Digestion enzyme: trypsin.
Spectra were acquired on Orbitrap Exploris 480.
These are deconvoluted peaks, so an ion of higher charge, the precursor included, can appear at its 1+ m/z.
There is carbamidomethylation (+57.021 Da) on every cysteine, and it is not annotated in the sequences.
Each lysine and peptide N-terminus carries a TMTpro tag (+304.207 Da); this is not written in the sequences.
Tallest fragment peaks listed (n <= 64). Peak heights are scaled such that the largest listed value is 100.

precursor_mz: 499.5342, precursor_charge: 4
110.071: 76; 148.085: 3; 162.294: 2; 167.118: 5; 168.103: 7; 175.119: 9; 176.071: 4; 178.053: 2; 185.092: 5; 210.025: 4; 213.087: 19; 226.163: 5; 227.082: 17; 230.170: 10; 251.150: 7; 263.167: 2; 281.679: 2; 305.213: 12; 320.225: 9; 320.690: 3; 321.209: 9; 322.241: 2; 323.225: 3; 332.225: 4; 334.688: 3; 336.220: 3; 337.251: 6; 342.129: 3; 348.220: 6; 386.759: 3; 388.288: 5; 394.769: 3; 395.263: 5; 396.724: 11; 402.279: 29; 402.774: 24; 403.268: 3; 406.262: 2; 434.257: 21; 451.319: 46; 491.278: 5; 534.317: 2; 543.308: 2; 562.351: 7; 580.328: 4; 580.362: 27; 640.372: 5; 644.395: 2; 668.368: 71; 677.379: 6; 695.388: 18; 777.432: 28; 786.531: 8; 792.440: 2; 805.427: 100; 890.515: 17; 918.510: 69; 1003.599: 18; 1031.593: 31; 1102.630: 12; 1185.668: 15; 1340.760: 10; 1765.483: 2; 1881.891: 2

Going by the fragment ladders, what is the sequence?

Charge 4+ and m/z 499.5342 put the neutral mass of the precursor at 1994.108 Da.

Start at 19.018 (water plus a proton) and follow the y series from the C-terminus:
y1 451.319: +432.301 = K(+304.21)
y2 580.362: +129.043 = E
y3 695.388: +115.026 = D
y4 792.440: +97.052 = P
From: last y ion; to: whole peptide (MH+); difference: 1202.67 = an unresolved gap

The b series goes from the N-terminus, and its starting value is a proton (1.007):
b1 434.257: +433.250 = E with the terminal +304.21
b3 668.368: +234.111 = possibly A + Y, or F + S, or H + P
b4 805.427: +137.059 = H
b5 918.510: +113.083 = L/I
b6 1031.593: +113.083 = L/I
b7 1102.630: +71.037 = A

Given the precursor mass, the b ion at 1102.630 and the y ion at 792.440 break bonds that are 101.05 apart: T

These singly charged ions give only part of the sequence: E[234.111 Da]HLLATPDEK. I and L are not distinguished.

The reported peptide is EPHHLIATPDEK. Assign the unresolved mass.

The gap of 234.111 is PH, calculated 234.112.
Its calculated mass is 1994.108 Da, and the precursor gives 1994.108.

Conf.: 99%
Peak annotations:
- imm(H), 110.071
- int. PD-CO, 185.092
- int. PD, 213.087
- y1^2, 226.163
- int. HL, 251.150
- y2-H2O^2, 281.679
- intact tag, 305.213
- b3^2, 334.688
- int. PDE, 342.129
- y4^2, 396.724
- a1, 406.262
- b1, 434.257
- y1, 451.319
- y2-H2O, 562.351
- y2, 580.362
- a3, 640.372
- b3, 668.368
- y3-H2O, 677.379
- y3, 695.388
- a4, 777.432
- y4, 792.440
- b4, 805.427
- a5, 890.515
- b5, 918.510
- a6, 1003.599
- b6, 1031.593
- b7, 1102.630
- b8-H2O, 1185.668